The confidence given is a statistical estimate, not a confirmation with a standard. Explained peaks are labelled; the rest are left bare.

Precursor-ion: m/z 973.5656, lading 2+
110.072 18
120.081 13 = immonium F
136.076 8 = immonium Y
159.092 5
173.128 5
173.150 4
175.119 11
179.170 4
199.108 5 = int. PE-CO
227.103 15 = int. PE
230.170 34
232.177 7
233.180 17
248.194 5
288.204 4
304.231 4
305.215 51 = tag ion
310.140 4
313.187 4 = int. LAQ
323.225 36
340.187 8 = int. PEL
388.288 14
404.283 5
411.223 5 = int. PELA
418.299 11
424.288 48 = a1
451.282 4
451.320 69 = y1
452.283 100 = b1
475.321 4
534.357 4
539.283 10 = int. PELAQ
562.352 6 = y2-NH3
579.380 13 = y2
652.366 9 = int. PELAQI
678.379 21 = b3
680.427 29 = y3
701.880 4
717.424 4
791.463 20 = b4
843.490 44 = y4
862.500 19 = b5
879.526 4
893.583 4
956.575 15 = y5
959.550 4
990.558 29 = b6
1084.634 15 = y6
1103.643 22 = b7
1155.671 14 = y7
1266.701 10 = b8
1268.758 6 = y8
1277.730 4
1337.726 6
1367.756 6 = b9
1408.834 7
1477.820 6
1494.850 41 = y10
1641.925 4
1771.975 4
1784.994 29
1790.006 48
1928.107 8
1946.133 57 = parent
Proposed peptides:
* [TMTpro]-FPELAQIYTQK[TMTpro], confident
Modified residues: a TMTpro tag on the N-terminus and a TMTpro tag on K11
Calculated monoisotopic mass: 1945.1170 Da
Mass error: -0.2 ppm
Matched intensity: 68%
Bond coverage: 9 of 10
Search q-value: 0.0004

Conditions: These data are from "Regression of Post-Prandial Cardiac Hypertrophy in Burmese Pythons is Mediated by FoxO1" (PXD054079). Origin (species): Python bivittatus. Digestion enzyme: trypsin. The data come from Q Exactive HF-X. The peak lists were processed by MaxQuant, which moves fragments of known charge to their 1+ m/z.